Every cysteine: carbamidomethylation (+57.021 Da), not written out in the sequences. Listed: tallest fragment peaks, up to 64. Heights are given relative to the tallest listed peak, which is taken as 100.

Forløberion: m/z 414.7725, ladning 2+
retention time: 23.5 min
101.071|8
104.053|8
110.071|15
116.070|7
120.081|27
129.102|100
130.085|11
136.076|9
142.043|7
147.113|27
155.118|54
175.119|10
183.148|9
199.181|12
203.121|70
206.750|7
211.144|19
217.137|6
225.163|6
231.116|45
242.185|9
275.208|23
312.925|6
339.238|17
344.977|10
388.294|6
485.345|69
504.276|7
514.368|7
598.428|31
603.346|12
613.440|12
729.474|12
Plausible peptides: {"VMIPLKK": "99%"}
Molecular formula: C39H73N9O8S
Monoisotopic mass: 827.5303 Da
Matched intensity: 68%
Precursor neutral mass: 827.530 Da
Termini: one end was not made by the enzyme
Residues the ladder does not order: none
Peak identities: 147.113 y1 | 275.208 y2 | 388.294 y3 | 485.345 y4 | 598.428 y5 | 729.474 y6 | 231.116 b2 | 129.102 y1-H2O | 130.085 y1-NH3 | 203.121 a2 | 183.148 int(IP-CO) | 211.144 int(IP) | 242.185 int(LK) | 339.238 int(PLK) | 104.053 Imm-M

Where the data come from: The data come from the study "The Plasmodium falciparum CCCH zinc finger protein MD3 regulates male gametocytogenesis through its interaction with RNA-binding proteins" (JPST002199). BioID proximity labelling in gametocytes, streptavidin enrichment of biotinylated proteins, then LC-MS/MS proteomics. Recorded for this sample: organism: Plasmodium falciparum. The proteins had been digested by trypsin. The technique used to fragment the peptides was HCD.